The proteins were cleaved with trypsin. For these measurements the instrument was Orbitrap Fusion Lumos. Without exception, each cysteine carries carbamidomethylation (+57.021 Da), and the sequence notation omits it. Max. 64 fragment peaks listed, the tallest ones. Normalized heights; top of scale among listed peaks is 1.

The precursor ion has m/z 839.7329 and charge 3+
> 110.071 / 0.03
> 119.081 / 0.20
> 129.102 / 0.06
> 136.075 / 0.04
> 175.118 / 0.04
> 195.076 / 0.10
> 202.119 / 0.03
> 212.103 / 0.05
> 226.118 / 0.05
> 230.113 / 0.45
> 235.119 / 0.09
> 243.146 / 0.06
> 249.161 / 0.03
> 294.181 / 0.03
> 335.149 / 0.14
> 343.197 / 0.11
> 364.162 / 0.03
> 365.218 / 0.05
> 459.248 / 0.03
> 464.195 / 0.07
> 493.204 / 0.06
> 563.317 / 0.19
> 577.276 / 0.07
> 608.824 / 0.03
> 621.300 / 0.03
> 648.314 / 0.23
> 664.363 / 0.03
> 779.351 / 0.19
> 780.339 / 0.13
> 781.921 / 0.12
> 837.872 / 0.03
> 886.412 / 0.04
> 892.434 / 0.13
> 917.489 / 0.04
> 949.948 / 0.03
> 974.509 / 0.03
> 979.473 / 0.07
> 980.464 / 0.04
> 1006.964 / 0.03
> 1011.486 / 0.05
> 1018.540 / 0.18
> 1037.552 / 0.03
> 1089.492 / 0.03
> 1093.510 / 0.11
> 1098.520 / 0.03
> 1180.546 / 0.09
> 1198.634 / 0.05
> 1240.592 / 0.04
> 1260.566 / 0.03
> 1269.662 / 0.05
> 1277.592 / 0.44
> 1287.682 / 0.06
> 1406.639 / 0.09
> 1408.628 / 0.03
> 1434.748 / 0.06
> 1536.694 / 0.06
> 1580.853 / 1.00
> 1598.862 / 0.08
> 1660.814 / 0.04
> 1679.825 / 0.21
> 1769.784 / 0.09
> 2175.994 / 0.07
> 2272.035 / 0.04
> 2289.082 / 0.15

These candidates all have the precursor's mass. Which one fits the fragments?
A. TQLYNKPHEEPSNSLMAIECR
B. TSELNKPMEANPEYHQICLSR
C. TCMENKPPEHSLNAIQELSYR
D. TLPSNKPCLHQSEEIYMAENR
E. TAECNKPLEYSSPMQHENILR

Answer: A
b and y ion matches: 16 for A, 1 for B, 1 for C, 1 for D and 1 for E.

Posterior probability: 99%
Ion assignments:
mz,ion
110.071,immonium H
136.075,immonium Y
175.118,y1
202.119,a2
212.103,b2-H2O
230.113,b2
235.119,int. PH
243.146,int. NK
335.149,y2
343.197,b3
364.162,int. PHE
464.195,y3
493.204,int. PHEE
577.276,y4
648.314,y5
779.351,y6
892.434,y7
979.473,y8
1093.510,y9
1180.546,y10
1240.592,b10
1260.566,y11-NH3
1277.592,y11
1406.639,y12
1769.784,y15